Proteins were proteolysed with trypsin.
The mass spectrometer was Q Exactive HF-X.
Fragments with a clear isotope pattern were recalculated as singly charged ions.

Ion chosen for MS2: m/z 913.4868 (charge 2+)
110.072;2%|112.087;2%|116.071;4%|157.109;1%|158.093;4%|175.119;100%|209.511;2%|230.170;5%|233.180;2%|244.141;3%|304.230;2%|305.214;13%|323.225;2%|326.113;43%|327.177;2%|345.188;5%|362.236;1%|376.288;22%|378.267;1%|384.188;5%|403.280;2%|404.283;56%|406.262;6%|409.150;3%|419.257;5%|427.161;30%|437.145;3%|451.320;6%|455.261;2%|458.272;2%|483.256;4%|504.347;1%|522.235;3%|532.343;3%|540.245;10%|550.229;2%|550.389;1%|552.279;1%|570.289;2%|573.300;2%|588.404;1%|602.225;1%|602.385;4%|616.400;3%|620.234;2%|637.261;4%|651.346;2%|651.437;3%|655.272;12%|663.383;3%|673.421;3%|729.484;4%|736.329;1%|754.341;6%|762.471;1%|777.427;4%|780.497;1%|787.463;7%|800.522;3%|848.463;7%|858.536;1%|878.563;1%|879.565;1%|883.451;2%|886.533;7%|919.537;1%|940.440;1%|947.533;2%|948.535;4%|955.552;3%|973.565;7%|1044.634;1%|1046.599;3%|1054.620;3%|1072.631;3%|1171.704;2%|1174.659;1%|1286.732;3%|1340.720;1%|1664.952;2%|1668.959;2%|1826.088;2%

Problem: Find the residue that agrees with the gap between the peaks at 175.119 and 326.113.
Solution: A residue mass of 150.994, that of cysteine (C) with trioxidation, matches the observed gap of 150.994.

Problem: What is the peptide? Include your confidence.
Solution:
  [TMTpro]-VPTANVSVVDLTC[Trioxidation]R | highly likely, 90%

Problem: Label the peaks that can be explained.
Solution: [(175.119, "y1"), (326.113, "y2"), (427.161, "y3"), (540.245, "y4"), (655.272, "y5"), (754.341, "y6"), (940.440, "y8"), (404.283, "b1"), (602.385, "b3"), (673.421, "b4"), (787.463, "b5"), (886.533, "b6"), (973.565, "b7"), (1072.631, "b8"), (1171.704, "b9"), (1286.732, "b10"), (157.109, "y1-H2O"), (158.093, "y1-NH3"), (409.150, "y3-H2O"), (522.235, "y4-H2O"), (637.261, "y5-H2O"), (736.329, "y6-H2O"), (955.552, "b7-H2O"), (1054.620, "b8-H2O"), (376.288, "a1"), (858.536, "a6"), (1044.634, "a8"), (384.188, "internal PTAN"), (483.256, "internal PTANV"), (570.289, "internal PTANVS"), (112.087, "Imm-R-NH3"), (305.214, "tag ion")]

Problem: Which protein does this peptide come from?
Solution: Glyceraldehyde-3-phosphate dehydrogenase (GAPDH, P04406), residues 235 to 248.

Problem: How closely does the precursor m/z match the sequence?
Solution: m/z (calc) = 913.4861; error = +0.8 ppm.

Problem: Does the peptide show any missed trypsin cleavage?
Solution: There are none.